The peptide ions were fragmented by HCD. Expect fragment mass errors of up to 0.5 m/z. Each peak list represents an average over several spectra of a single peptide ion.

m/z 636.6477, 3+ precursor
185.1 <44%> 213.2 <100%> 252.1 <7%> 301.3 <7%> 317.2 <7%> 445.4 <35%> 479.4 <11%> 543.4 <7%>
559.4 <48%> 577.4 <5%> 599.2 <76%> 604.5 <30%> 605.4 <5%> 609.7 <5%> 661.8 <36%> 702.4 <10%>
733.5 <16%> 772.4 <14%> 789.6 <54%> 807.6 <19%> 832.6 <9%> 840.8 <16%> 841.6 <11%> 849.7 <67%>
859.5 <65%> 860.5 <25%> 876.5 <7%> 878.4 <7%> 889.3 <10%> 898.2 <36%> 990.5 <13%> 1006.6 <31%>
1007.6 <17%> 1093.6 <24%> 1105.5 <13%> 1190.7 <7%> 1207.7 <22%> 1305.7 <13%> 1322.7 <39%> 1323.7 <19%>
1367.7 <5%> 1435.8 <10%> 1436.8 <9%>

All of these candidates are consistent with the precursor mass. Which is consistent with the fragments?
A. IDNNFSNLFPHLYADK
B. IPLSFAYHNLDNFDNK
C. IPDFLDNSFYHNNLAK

Pick C, IPDFLDNSFYHNNLAK. Matches (b and y ions) = 5 for A, 2 for B and 13 for C.

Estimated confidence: 0.99
Peak annotations:
445.4 y4
559.4 y5
859.5 y7
1006.6 y8
1093.6 y9
1207.7 y10
604.5 y10²⁺
1322.7 y11
661.8 y11²⁺
1435.8 y12
479.4 y12³⁺
849.7 y14²⁺
898.2 y15²⁺
599.2 y15³⁺
789.6 b13²⁺
1190.7 y10-NH3
1305.7 y11-NH3
889.3 y15-H2O²⁺
840.8 y14-H2O²⁺ or y14-NH3²⁺
860.5 y7 M+1
1007.6 y8 M+1
1323.7 y11 M+1
1436.8 y12 M+1